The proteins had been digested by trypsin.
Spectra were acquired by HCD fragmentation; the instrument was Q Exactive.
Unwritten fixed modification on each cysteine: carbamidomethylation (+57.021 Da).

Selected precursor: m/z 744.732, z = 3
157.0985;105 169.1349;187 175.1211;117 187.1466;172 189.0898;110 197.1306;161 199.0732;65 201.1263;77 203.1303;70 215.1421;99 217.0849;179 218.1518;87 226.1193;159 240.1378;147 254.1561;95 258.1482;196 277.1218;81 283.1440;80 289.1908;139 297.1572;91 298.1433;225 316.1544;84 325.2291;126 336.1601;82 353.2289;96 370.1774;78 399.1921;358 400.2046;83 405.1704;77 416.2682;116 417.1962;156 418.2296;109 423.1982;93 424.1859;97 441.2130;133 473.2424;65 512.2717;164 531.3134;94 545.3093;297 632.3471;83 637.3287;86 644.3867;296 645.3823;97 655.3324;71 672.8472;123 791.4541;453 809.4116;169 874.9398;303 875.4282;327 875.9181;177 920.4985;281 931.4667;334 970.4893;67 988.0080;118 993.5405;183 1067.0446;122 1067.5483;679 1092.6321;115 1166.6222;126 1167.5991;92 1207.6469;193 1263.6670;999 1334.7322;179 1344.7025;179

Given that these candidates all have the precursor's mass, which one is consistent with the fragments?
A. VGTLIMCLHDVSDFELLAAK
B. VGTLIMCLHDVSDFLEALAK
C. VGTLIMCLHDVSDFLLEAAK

Answer: C
Matched b and y ions: 13 for A, 13 for B and 15 for C.

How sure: very strong
Matched peaks:
218.1518 y2+
289.1908 y3+
418.2296 y4+
531.3134 y5+
644.3867 y6+
791.4541 y7+
993.5405 y9+
1207.6469 y11+
1344.7025 y12+
672.8472 y12++
809.4116 y14++
874.9398 y15++
931.4667 y16++
988.0080 y17++
1067.0446 y19++
157.0985 b2+
258.1482 b3+
201.1263 y2-NH3+
240.1378 b3-H2O+